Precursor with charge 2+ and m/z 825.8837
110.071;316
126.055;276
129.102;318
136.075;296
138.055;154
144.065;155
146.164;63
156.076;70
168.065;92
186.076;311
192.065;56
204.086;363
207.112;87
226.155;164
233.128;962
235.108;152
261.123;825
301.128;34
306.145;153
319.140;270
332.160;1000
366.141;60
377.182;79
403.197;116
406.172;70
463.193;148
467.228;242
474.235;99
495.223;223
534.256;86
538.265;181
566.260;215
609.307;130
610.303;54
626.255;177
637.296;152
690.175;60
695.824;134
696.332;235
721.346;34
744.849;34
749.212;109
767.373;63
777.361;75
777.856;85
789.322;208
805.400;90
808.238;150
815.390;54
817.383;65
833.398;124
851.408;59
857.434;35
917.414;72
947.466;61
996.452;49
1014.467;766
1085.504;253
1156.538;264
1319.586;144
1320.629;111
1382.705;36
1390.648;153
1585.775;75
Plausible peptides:
1) PYAYAAPKYYGSHY (99%)
Elemental formula: C81H103N17O21
Mass error: +0.8 ppm
Matched intensity: 70%
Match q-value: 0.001
Residues the ladder does not order: H13-Y14
Identified fragments: 319.14 y(2) +HY; 406.17 y(3) +S; 463.19 y(4) +G; 626.26 y(5) +Y; 789.32 y(6) +Y; 917.41 y(7) +K; 1014.47 y(8) +P; 1085.50 y(9) +A; 1156.54 y(10) +A; 1390.65 y(12) +AY; 695.82 y(12)²⁺; 777.36 y(13)²⁺ +Y; 261.12 b(2) +PY; 332.16 b(3) +A; 495.22 b(4) +Y; 566.26 b(5) +A; 637.30 b(6) +A; 301.13 y(2)-H2O; 996.45 y(8)-H2O; 534.26 y(9)-H2O²⁺; 233.13 a(2); 467.23 a(4); 538.27 a(5); 207.11 internal-YA-CO; 226.16 internal-PK; 235.11 internal-YA; 306.15 internal-AYA; 377.18 internal-AYAA; 403.20 internal-YAAP; 696.33 internal-PKYYGS; 110.07 imm(H); 136.08 imm(Y); 777.86 y(13)²⁺ 13C

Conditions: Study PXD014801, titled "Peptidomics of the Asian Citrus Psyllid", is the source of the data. The sample originates from Diaphorina citri. The study develops methods to extract endogenous peptides from the Asian citrus psyllid, the insect vector of the bacteria causing Huanglongbing, and describes its native peptidome with a focus on candidate neuropeptides. Phenol, chloroform/methanol and TCA/acetone extraction methods were compared. Which protease was used? None; the peptides were measured undigested. Instrument = Orbitrap Fusion Lumos.